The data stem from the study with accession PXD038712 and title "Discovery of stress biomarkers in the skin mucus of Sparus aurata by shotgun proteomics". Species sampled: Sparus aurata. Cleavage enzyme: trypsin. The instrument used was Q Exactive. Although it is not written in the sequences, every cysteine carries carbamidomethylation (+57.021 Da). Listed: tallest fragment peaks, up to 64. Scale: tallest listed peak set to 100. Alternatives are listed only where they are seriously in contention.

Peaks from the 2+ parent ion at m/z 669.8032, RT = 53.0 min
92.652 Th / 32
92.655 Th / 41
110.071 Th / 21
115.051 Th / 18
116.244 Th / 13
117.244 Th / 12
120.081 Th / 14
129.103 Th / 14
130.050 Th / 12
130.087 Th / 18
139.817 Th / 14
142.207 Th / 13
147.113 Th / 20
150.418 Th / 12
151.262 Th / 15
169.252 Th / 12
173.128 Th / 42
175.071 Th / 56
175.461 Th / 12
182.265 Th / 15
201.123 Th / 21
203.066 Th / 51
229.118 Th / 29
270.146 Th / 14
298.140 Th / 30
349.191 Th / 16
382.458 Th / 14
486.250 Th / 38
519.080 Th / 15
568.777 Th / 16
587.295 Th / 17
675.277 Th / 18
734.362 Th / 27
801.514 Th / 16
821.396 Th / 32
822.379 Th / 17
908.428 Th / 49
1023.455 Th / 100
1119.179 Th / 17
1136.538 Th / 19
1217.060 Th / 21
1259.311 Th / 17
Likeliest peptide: DSLDSSFTHAMK (99%)
Modifications: none; Calculated monoisotopic mass: 1337.5922 Da; Explained intensity: 63%; Species: Sparus aurata; Measured neutral mass: 1337.592 Da; Order not fixed by the main ion series: D1-S2, A10-M11
What each peak is:
- y1, 147.113
- y3, 349.191
- y4, 486.250
- y5, 587.295
- y6, 734.362
- y7, 821.396
- y8, 908.428
- y9, 1023.455
- y10, 1136.538
- y10²⁺, 568.777
- b2, 203.066
- y1-H2O, 129.103
- y1-NH3, 130.087
- b3-H2O, 298.140
- a2, 175.071
- int SL-CO, 173.128
- int SL, 201.123
- int LD, 229.118
- imm H, 110.071
- imm F, 120.081